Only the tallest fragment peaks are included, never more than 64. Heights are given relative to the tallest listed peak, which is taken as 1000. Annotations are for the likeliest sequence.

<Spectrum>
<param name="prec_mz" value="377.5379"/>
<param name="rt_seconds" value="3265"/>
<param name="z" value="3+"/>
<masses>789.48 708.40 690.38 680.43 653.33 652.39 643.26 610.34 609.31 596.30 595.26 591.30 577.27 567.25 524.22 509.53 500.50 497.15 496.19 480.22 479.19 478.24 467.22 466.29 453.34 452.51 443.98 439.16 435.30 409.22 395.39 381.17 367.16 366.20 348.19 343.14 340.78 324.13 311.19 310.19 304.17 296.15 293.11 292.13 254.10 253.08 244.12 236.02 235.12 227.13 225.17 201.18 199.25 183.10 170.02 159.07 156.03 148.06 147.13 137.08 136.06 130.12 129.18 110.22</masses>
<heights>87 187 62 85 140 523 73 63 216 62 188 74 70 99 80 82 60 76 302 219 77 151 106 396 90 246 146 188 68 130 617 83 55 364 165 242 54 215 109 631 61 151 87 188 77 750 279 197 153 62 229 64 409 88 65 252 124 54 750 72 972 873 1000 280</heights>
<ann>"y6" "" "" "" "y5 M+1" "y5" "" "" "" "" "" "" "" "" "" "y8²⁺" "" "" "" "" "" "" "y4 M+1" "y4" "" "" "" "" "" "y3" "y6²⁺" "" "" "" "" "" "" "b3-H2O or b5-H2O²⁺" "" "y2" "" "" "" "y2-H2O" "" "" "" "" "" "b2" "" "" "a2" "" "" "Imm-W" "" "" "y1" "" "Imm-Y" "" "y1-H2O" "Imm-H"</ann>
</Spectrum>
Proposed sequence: LLDHWGVYK
Confidence in the match: confident
PTMs: none | Elemental formula: C55H79N13O13 | Theoretical neutral mass: 1129.5920 Da | Intensity explained: 48% | Cleavages seen: 8 of 8 | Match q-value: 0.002 | Measured neutral mass: 1129.592 Da | Order not fixed by the main ion series: none

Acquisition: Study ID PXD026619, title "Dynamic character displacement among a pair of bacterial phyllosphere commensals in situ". The study's record names Rhizobium sp. Leaf68 and Sphingomonas sp. Leaf257. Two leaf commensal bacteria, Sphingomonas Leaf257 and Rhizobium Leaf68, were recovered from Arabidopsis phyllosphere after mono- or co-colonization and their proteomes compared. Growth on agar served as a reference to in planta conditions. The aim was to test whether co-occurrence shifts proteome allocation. The peptides result from digestion with trypsin. MS instrument: Orbitrap Fusion | fragmentation: HCD. Low-resolution MS/MS; allow 0.5 m/z on fragment masses.